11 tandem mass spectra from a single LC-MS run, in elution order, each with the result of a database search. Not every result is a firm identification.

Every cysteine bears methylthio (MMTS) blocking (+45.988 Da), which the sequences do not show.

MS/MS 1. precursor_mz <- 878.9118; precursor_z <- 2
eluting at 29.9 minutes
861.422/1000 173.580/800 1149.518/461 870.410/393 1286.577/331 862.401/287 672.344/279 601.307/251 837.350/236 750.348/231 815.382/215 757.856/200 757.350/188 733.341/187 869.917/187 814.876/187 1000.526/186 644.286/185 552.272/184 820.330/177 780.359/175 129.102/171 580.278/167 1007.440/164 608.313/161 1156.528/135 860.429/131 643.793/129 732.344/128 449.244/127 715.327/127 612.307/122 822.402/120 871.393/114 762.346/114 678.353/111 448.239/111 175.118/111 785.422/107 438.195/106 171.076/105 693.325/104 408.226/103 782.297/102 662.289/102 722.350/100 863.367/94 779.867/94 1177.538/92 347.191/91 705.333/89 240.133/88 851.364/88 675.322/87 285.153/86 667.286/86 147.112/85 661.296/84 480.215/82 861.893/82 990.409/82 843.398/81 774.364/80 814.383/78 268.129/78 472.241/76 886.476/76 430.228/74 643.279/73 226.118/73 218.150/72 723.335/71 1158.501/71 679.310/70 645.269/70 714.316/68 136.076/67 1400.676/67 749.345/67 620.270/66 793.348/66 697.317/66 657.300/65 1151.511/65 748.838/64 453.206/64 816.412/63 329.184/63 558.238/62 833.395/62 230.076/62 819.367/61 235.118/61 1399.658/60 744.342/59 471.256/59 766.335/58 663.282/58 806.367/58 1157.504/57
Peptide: KN[Deamidated]NIHCNTIAPNAGSR, 0.60; else KNN[Deamidated]IHCNTIAPNAGSR, 0.35
The peaks do not settle the modification site.
Assigned peaks, assuming the first:
  175.118 y1
  601.307 y6
  672.344 y7
  785.422 y8
  886.476 y9
  1000.526 y10
  1149.518 y11
  1286.577 y12
  643.793 y12 2+
  1399.658 y13
  757.350 y14 2+
  814.876 y15 2+
  471.256 b4
  608.313 b5
  1156.528 b10
  748.838 y14-NH3 2+
  806.367 y15-NH3 2+
  226.118 b2-H2O
  869.917 parent-H2O 2+
  870.410 parent-NH3 2+
  329.184 int. NTI
  749.345 y14-NH3 2+ iso1
  757.856 y14 2+ iso1
  815.382 y15 2+ iso1

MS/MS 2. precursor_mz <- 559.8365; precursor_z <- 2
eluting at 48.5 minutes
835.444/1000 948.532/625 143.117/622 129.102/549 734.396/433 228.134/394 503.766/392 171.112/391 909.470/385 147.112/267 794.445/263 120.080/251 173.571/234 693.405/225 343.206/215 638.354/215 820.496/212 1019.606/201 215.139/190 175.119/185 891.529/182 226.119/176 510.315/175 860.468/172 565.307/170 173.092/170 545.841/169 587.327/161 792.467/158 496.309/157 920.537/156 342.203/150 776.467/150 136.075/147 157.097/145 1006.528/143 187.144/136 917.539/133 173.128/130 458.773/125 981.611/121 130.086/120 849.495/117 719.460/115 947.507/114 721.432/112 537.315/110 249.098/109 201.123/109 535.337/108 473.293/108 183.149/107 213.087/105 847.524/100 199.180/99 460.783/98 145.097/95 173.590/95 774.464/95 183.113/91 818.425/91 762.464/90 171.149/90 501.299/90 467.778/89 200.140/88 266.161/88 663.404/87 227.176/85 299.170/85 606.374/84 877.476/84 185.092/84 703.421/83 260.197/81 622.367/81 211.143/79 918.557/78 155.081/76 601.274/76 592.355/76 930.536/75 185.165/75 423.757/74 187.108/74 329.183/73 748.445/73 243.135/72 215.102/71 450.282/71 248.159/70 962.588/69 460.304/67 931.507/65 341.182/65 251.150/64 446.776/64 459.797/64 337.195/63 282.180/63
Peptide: unidentified

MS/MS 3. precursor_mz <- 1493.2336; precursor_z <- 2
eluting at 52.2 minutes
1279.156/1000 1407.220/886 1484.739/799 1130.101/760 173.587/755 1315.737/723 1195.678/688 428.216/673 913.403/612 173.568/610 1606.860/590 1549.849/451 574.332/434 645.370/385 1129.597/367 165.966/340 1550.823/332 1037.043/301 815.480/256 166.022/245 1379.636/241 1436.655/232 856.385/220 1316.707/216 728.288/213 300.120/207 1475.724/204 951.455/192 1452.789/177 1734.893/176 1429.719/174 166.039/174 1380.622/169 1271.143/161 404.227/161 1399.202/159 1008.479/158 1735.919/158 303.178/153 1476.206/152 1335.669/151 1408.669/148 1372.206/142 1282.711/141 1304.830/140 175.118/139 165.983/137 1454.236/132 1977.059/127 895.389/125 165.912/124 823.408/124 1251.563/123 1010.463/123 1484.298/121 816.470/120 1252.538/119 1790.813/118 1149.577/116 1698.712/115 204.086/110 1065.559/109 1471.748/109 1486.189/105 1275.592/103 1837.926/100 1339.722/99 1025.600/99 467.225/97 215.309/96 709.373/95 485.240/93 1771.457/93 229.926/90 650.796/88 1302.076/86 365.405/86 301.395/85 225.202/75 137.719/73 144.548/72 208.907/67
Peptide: GDAGQP[Oxidation]GEKGPP[Oxidation]GAQGPP[Oxidation]GSP[Oxidation]GPLGIAGLTGAR, 0.65
Assigned peaks:
  175.118 y1
  303.178 y3
  404.227 y4
  574.332 y6
  645.370 y7
  815.480 y9
  1025.600 y11
  1195.678 y13
  1282.711 y14
  1339.722 y15
  1452.789 y16
  1549.849 y17
  1606.860 y18
  1734.893 y19
  1037.043 y23 2+
  1065.559 y24 2+
  1129.597 y25 2+
  1279.156 y28 2+
  1407.220 y31 2+
  728.288 b8
  856.385 b9
  913.403 b10
  1010.463 b11
  1251.563 b14
  1379.636 b15
  1436.655 b16
  1790.813 b20
  895.389 b10-H2O
  1484.739 parent-NH3 2+
  300.120 int. P[Oxidation]GE
  428.216 int. P[Oxidation]GEK
  467.225 int. PP[Oxidation]GAQ
  485.240 int. P[Oxidation]GEKG
  1130.101 y25 2+ iso1

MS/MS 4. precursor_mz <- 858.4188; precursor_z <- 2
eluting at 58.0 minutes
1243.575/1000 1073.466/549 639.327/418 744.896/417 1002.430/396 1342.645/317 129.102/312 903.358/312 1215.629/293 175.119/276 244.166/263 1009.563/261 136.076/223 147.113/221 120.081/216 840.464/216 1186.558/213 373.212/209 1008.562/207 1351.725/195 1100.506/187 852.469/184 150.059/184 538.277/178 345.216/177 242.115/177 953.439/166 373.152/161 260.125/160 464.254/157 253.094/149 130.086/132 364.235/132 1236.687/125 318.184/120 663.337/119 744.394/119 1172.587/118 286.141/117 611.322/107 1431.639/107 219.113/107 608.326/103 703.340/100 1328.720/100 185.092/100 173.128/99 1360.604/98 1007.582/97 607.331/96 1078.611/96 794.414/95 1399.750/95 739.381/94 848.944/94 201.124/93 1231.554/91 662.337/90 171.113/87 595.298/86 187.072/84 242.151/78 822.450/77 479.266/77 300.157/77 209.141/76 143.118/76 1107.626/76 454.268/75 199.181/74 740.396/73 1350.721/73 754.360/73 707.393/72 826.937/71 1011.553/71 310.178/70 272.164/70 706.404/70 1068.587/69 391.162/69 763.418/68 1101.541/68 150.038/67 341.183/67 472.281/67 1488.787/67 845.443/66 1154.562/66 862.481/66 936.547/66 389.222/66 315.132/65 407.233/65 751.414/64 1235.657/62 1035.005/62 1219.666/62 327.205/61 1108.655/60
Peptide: TTGLVGLAVCDTPHER isolated at M+1, 0.99
PTMs: only the fixed ones | Formula: C71H119N21O24S2 | Backbone bonds with an ion: 11 of 15
Assigned peaks:
  175.119 y1
  538.277 y4
  639.327 y5
  754.360 y6
  903.358 y7
  1002.430 y8
  1073.466 y9
  1186.558 y10
  1243.575 y11
  1342.645 y12
  260.125 b3
  373.212 b4
  472.281 b5
  185.092 b2-H2O
  242.115 b3-H2O
  454.268 b5-H2O
  345.216 a4
  242.151 int. GLA
  272.164 int. TGL
  327.205 int. GLVG

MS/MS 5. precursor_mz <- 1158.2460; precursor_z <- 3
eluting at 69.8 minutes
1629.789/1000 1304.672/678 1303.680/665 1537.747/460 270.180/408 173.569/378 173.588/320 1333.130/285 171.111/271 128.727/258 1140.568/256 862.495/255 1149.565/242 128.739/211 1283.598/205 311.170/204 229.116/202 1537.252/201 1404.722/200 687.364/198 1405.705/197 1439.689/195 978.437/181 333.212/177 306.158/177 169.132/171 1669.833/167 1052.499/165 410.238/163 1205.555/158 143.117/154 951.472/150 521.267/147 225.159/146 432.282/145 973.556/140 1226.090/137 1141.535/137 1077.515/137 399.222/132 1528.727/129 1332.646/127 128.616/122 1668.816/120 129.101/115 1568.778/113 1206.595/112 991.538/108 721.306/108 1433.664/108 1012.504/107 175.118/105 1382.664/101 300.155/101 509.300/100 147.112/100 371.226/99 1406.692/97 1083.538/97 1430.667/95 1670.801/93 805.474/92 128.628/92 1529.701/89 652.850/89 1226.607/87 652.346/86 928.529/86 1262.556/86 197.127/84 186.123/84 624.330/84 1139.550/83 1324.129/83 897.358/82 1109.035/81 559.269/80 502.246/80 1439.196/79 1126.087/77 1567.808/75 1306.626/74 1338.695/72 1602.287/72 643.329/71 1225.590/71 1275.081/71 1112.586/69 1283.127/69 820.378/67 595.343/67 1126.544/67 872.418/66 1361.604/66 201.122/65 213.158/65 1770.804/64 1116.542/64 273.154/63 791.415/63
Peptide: GLVEPVNVVDN[Deamidated]GDGTHTVTYTPSQEGPYIVSVK, 0.75; else GLVEPVNVVDNGDGTHTVTYTPSQ[Deamidated]EGPYIVSVK, 0.15
The peaks do not settle the modification site.
Assigned peaks, assuming the first:
  147.112 y1
  333.212 y3
  432.282 y4
  805.474 y7
  862.495 y8
  991.538 y9
  1303.680 y12
  652.346 y12 2+
  1404.722 y13
  1567.808 y14
  1668.816 y15
  1226.090 y23 2+
  1283.598 y24 2+
  1333.130 y25 2+
  1382.664 y26 2+
  1439.689 y27 2+
  1537.747 y29 2+
  1602.287 y30 2+
  171.111 b2
  270.180 b3
  399.222 b4
  595.343 b6
  129.101 y1-H2O
  1275.081 y24-NH3 2+
  1324.129 y25-H2O 2+
  1430.667 y27-H2O 2+
  1528.727 y29-H2O 2+
  791.415 b8-NH3
  143.117 a2
  371.226 a4
  311.170 int. PVN
  410.238 int. PVNV
  624.330 int. PVNVVD
  652.850 y12 2+ iso1
  1669.833 y15 iso1

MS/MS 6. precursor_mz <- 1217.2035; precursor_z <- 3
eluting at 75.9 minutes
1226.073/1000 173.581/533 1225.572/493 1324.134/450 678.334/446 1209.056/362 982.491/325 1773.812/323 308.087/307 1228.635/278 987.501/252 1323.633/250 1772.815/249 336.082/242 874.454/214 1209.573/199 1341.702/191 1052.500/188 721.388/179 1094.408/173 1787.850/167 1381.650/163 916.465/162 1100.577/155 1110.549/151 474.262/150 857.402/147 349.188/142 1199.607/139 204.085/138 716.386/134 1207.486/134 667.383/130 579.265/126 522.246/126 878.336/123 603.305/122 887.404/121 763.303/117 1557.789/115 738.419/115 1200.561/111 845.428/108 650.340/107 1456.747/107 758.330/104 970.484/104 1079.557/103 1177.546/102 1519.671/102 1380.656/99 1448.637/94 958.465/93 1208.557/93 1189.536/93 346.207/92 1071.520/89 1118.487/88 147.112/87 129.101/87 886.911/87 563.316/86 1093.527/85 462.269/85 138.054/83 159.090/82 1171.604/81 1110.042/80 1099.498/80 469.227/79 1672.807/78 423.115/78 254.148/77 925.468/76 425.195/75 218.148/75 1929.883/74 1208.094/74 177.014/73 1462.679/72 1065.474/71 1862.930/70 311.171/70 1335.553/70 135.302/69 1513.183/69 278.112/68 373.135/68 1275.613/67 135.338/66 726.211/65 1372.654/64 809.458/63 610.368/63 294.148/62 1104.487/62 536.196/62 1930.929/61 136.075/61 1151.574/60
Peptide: CWSSDTYNPVPGVMHGVPSSN[Deamidated]NYQGGFGTTLMAK, 0.50; else CWSSDTYNPVPGVMHGVPSSNN[Deamidated]YQGGFGTTLMAK, 0.35
The peaks do not settle the modification site.
Assigned peaks, assuming the first:
  147.112 y1
  218.148 y2
  349.188 y3
  462.269 y4
  563.316 y5
  721.388 y7
  925.468 y9
  982.491 y10
  1110.549 y11
  1773.812 y17
  887.404 y17 2+
  1929.883 y19
  1099.498 y21 2+
  1177.546 y23 2+
  1226.073 y24 2+
  1275.613 y25 2+
  1324.134 y26 2+
  1462.679 y28 2+
  1513.183 y29 2+
  336.082 b2
  423.115 b3
  726.211 b6
  129.101 y1-H2O
  1093.527 y11-NH3
  1372.654 y27-NH3 2+
  308.087 a2
  254.148 int. VPG
  311.171 int. NPV
  425.195 int. GVMH
  522.246 int. PGVMH
  579.265 int. PGVMHG
  136.075 imm Y
  159.090 imm W

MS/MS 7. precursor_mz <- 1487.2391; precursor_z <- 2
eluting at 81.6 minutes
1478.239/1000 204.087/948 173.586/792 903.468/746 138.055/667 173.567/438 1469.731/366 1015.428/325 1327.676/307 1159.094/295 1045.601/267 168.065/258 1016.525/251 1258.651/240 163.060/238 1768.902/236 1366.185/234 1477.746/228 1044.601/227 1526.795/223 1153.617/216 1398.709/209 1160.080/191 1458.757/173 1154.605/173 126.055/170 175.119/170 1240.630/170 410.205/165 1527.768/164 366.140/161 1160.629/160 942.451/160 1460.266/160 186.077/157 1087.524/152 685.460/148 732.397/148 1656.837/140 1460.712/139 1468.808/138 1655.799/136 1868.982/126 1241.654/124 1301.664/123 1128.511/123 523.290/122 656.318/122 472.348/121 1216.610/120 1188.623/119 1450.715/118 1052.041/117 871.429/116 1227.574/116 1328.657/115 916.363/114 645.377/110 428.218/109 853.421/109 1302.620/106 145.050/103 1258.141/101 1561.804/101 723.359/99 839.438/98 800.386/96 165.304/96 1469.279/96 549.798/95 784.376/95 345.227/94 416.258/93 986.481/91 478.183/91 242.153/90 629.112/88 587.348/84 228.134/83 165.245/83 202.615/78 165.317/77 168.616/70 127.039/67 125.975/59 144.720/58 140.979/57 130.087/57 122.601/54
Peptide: ELGGAIDSGAAYVLEQASSHIGNSTQAAVR isolated at M+1, 0.99
PTMs: none | Formula: C125H202N38O46 | Backbone bonds with an ion: 19 of 29
Assigned peaks:
  175.119 y1
  345.227 y3
  416.258 y4
  645.377 y6
  732.397 y7
  903.468 y9
  1153.617 y11
  1240.630 y12
  1327.676 y13
  1398.709 y14
  1526.795 y15
  1655.799 y16
  1768.902 y17
  1159.094 y23 2+
  1216.610 y24 2+
  428.218 b5
  656.318 b7
  800.386 b9
  871.429 b10
  942.451 b11
  1328.657 y27-NH3 2+
  410.205 b5-H2O
  523.290 b6-H2O
  853.421 b10-H2O
  1087.524 b12-H2O
  1477.746 parent-H2O 2+
  1478.239 parent-NH3 2+
  228.134 int. LGG
  242.153 int. GAI

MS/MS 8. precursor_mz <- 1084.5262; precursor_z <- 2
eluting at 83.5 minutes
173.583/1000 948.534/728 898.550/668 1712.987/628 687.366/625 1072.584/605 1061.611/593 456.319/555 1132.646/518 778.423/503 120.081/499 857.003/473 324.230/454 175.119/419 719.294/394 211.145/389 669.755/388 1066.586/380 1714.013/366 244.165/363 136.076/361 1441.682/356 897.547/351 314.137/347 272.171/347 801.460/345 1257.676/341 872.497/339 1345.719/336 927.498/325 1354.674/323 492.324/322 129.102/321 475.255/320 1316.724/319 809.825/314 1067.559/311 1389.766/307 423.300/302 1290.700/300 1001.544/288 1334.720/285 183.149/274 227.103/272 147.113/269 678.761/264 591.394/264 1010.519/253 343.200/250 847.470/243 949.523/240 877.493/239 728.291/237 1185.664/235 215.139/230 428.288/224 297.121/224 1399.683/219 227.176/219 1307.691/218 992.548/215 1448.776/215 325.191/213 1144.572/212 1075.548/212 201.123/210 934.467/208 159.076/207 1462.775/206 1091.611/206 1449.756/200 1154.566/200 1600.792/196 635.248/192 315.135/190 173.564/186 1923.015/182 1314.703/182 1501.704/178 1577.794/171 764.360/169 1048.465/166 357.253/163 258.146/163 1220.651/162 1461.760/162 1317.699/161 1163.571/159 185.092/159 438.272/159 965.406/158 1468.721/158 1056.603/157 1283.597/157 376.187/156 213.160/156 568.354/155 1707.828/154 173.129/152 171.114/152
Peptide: EANFEENW[Oxidation]AIAVNYLAAAR, 0.90
PTMs: oxidation on W8 | Formula: C97H142N26O31 | Precursor error: +2.0 ppm | Backbone bonds with an ion: 10 of 18
Assigned peaks:
  175.119 y1
  778.423 y7
  877.493 y8
  948.534 y9
  1061.611 y10
  1132.646 y11
  1334.720 y12
  1448.776 y13
  1577.794 y14
  315.135 b3
  1317.699 y12-NH3
  297.121 b3-H2O
  120.081 imm F
  136.076 imm Y

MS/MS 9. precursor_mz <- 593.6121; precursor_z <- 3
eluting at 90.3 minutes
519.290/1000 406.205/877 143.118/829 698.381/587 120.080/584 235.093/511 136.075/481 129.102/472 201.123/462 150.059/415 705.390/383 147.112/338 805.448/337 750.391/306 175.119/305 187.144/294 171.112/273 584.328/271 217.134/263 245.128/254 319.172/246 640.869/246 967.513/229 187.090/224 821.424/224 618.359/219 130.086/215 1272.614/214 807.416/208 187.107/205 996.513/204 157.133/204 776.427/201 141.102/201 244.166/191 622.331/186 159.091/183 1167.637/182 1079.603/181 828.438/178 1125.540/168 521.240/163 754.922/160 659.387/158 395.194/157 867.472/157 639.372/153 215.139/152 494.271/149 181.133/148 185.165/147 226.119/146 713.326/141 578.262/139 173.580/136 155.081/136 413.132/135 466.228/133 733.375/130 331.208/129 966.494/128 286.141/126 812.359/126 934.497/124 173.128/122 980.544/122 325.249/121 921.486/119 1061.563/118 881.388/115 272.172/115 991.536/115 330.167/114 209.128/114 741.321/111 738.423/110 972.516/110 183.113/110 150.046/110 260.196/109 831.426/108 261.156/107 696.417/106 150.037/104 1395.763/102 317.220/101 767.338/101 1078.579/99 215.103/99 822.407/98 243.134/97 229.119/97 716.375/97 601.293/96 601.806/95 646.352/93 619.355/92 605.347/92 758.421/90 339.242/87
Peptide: CLPFFEGYASVLSGSR, 0.99
PTMs: only the fixed ones | Formula: C80H119N19O23S2 | Precursor error: -1.3 ppm | Backbone bonds with an ion: 9 of 15
Assigned peaks:
  175.119 y1
  319.172 y3
  406.205 y4
  519.290 y5
  618.359 y6
  705.390 y7
  776.427 y8
  996.513 y10
  1272.614 y12
  245.128 y2-NH3
  758.421 y8-H2O
  921.486 y9-H2O
  235.093 a2
  521.240 int. PFFE
  578.262 int. PFFEG
  741.321 int. PFFEGY
  120.080 imm F
  136.075 imm Y

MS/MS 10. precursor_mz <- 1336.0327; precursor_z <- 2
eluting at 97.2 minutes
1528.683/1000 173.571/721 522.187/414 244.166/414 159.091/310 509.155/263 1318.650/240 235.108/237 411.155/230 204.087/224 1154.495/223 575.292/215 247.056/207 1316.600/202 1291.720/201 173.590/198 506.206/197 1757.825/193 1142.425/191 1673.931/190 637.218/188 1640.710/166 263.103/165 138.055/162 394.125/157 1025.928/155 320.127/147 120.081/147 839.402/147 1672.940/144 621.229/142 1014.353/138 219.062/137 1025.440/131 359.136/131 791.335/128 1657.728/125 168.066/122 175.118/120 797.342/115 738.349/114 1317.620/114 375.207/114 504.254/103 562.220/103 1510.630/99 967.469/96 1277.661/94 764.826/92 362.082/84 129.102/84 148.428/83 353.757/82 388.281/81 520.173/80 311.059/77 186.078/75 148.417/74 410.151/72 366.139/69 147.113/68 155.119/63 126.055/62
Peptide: DFGWDPCFQPDGYEQTYAEMPK isolated at M+1, 0.98
PTMs: only the fixed ones | Formula: C120H160N26O38S3 | Backbone bonds with an ion: 15 of 21
Assigned peaks:
  147.113 y1
  244.166 y2
  375.207 y3
  504.254 y4
  575.292 y5
  738.349 y6
  839.402 y7
  967.469 y8
  1316.600 y11
  1528.683 y13
  764.826 y13 2+
  1025.440 y17 2+
  263.103 b2
  320.127 b3
  506.206 b4
  621.229 b5
  1014.353 b8
  1142.425 b9
  129.102 y1-H2O
  1510.630 y13-H2O
  235.108 a2
  219.062 int. PC-CO
  247.056 int. PC
  359.136 int. GWD
  394.125 int. PCF
  509.155 int. DPCF
  522.187 int. PCFQ
  562.220 int. PDGYE
  120.081 imm F
  159.091 imm W

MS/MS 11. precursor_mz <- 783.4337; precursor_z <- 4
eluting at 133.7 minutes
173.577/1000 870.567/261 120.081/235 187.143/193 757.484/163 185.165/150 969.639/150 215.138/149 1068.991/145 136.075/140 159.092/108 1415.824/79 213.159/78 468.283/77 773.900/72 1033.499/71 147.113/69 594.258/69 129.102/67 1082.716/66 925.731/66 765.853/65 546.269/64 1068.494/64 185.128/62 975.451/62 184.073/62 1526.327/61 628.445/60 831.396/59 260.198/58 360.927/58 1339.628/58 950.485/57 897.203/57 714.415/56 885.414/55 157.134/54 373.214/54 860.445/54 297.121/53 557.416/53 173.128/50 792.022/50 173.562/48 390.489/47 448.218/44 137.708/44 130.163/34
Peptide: TLASIIDLFNQAAGDAISDMLVIEAILALK isolated at M+1, 0.90
PTMs: none | Formula: C141H237N33O44S | Backbone bonds with an ion: 11 of 29
Assigned peaks:
  147.113 y1
  260.198 y2
  628.445 y6
  757.484 y7
  870.567 y8
  969.639 y9
  1082.716 y10
  1415.824 y13
  215.138 b2
  373.214 b4
  714.415 b7
  129.102 y1-H2O
  468.283 b5-H2O
  187.143 a2
  120.081 imm F

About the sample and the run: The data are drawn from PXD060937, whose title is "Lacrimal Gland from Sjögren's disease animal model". Sample from Mus musculus. The study compares the lacrimal gland proteome of a mouse model of Sjögren's disease and aqueous-deficient dry eye with wild-type control mice. Lacrimal glands from 38-week-old male NOD-derived NOR/LtJ mice and age- and sex-matched BALB/c controls were analysed by label-free quantitative proteomics. Recorded for this sample: material: lacrimal gland; strain: BALB/c; health: healthy control; time: 38 weeks of age; extract: urea lysate, S-Trap tryptic digest. Protein digestion was performed with trypsin. The spectra come from Orbitrap Fusion ETD, and fragmentation was by HCD.